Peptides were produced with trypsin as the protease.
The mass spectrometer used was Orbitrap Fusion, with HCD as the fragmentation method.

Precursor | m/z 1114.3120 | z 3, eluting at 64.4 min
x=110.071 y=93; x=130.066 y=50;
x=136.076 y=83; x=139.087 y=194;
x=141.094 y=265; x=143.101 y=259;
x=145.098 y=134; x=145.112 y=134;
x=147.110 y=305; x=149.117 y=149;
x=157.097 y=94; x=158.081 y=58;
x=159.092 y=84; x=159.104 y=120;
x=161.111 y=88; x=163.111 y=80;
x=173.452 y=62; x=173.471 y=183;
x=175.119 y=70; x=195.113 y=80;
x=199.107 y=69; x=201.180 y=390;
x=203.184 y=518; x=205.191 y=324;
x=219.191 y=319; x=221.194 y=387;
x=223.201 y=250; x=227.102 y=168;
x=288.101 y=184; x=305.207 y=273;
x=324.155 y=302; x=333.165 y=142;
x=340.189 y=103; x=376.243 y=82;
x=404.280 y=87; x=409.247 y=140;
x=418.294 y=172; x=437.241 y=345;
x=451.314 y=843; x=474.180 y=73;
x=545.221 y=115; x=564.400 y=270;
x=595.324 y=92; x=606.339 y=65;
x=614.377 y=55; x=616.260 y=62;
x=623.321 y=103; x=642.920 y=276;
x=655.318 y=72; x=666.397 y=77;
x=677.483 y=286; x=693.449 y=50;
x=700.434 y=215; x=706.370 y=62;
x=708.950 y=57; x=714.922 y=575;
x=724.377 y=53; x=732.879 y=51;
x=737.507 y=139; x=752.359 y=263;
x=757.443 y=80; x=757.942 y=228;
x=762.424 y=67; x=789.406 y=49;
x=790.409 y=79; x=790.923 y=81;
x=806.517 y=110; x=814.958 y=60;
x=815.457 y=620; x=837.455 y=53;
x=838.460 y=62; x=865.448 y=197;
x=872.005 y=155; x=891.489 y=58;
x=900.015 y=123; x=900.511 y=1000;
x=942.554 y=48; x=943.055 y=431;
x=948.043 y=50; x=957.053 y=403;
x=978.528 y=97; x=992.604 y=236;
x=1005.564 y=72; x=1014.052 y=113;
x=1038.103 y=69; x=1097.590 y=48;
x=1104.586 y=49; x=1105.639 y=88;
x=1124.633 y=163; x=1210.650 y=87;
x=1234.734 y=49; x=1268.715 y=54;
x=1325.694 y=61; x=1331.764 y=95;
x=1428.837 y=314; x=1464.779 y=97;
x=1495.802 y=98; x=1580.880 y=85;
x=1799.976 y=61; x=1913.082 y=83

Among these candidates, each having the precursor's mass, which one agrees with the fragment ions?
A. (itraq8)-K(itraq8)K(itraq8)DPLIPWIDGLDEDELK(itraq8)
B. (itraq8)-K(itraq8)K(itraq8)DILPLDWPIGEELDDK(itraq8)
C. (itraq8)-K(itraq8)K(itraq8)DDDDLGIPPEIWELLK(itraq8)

Select C ((itraq8)-K(itraq8)K(itraq8)DDDDLGIPPEIWELLK(itraq8)). Matched b and y ions stand at 5 for A, 3 for B and 19 for C.

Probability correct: 99%
Fragment ions: 159.09 [imm W], 324.16 [int. PPE], 451.31 [y1], 564.40 [y2], 642.92 [b3(2+)], 666.40 [y8(2+)], 677.48 [y3], 700.43 [b4(2+)], 714.92 [y9(2+)], 737.51 [b1], 752.36 [int. PPEIWE], 757.94 [b5(2+)], 806.52 [y4], 815.46 [b6(2+)], 872.01 [b7(2+)], 891.49 [b8-18(2+)], 900.51 [b8(2+)], 948.04 [b9-18(2+)], 957.05 [b9(2+)], 992.60 [y5], 1005.56 [b10(2+)], 1234.73 [y7], 1331.76 [y8], 1428.84 [y9], 1913.08 [b9]